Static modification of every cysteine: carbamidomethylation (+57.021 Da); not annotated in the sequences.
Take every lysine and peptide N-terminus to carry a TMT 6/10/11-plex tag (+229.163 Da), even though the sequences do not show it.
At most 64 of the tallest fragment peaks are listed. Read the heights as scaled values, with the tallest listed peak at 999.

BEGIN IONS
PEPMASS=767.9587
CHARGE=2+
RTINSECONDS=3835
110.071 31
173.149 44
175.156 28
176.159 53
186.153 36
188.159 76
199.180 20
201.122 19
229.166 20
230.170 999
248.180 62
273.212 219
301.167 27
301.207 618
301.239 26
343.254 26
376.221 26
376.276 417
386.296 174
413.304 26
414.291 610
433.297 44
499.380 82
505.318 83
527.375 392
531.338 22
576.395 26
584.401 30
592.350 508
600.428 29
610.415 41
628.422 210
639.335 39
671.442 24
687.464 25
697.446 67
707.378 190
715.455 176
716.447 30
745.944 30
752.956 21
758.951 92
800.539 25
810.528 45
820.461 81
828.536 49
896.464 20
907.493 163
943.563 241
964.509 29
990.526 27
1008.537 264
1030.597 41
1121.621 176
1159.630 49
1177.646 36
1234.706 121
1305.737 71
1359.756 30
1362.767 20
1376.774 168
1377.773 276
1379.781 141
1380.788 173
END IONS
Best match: ALLTSIDSEK
ID confidence: confident
Mods: only the fixed ones
Precursor mass error: +0.6 ppm
Intensity explained: 78%
Backbone bonds with an ion: 9 of 9
Protein: Secretogranin-3 (Scg3, P47867)
Protein positions: 285-294
Taxon: Mus musculus
Neutral mass: 1533.903 Da
Peptide ends: one end was not made by the enzyme
Order not fixed by the main ion series: none
Assignments: 230.17 = whole tag | 301.21 = b(1) | 414.29 = b(2) | 592.35 = y(3) | 376.28 = y(1) | 527.38 = b(3) | 1008.54 = y(7) | 943.56 = b(7) | 273.21 = a(1) | 628.42 = b(4) | 707.38 = y(4) | 1121.62 = y(8) | 715.46 = b(5) | 386.30 = a(2) | 907.49 = y(6) | 1234.71 = y(9) | 758.95 = prec-H2O^2+ | 505.32 = y(2) | 499.38 = a(3) | 820.46 = y(5) | 697.45 = b(5)-H2O | 828.54 = b(6) | 1159.63 = b(9) | 810.53 = b(6)-H2O | 1030.60 = b(8) | 610.42 = b(4)-H2O | 600.43 = a(4) | 990.53 = y(7)-H2O | 800.54 = a(6) | 687.46 = a(5) | 201.12 = int SI

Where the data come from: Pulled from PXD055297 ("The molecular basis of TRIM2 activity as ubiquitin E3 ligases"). Species listed for the study: Homo sapiens and Mus musculus. Experimental condition: method: TMT isobaric labelling, high pH reversed-phase fractionation, nanoLC-MS/MS DDA; fraction: fraction 3. The proteins were cleaved with trypsin. The experiment used HCD for fragmentation.